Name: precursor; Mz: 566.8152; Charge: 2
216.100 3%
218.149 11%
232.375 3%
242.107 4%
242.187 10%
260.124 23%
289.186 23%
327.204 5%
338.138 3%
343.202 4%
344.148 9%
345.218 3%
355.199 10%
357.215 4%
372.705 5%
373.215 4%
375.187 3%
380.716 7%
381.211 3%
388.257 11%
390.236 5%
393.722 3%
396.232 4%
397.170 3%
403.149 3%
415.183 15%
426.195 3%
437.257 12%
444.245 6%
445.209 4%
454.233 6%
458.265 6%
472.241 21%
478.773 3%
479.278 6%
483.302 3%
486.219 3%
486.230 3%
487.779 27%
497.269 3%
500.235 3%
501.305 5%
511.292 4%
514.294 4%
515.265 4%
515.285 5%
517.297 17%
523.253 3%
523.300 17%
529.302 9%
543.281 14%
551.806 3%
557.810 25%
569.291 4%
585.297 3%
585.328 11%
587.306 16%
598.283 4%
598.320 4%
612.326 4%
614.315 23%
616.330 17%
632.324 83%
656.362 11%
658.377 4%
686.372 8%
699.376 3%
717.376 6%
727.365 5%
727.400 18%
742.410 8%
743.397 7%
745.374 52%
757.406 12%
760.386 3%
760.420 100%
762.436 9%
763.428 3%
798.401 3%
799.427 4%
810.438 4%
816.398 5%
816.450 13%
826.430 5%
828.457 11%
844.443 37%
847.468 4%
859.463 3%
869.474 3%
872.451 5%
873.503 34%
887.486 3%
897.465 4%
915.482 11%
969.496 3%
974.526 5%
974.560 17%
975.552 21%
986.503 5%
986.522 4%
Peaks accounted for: y2 = 218.15; y3 = 289.19; y5 = 517.30; y6 = 632.32; y7 = 760.42; y7^2 = 380.72; y8 = 873.50; y8^2 = 437.26; y9 = 974.56; y9^2 = 487.78; y10^2 = 523.30; b3 = 260.12; b4 = 373.22; b5 = 501.31; b6 = 616.33; b8 = 844.44; b9 = 915.48; b10 = 986.52; y6-H2O = 614.32; y7-H2O = 742.41; y7-NH3 = 743.40; y9-H2O^2 = 478.77; y10-H2O^2 = 514.29; b4-H2O = 355.20; b5-H2O = 483.30; b6-H2O = 598.32; b8-H2O = 826.43; b9-H2O = 897.47; b10-NH3 = 969.50; a8 = 816.45; a9 = 887.49; parent-H2O^2 = 557.81; int LK = 242.19; int DDI = 344.15; int LKD = 357.22; int DDIA = 415.18; int TLKD = 458.27; int LKDD = 472.24
Peptide matches:
1. SATLKDDIAAK - 98%
Modifications: none | Chemical formula: C48H85N13O18 | Theoretical neutral mass: 1131.6136 Da | Matched intensity: 62% | Bonds covered: 9 of 10 | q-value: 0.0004 | Order not fixed by the main ion series: D7-I8

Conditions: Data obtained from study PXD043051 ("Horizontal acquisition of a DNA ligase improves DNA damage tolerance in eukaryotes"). Organism of origin: Adineta vaga. Soluble protein extraction by Dounce lysis, dialysis, FASP tryptic digestion, nanoUHPLC (C18 25 cm) on timsTOF Pro (Bruker) nanoLC-MS/MS. The sample: material: whole animal soluble protein extract. Protease: trypsin. Instrument for these spectra: timsTOF Pro.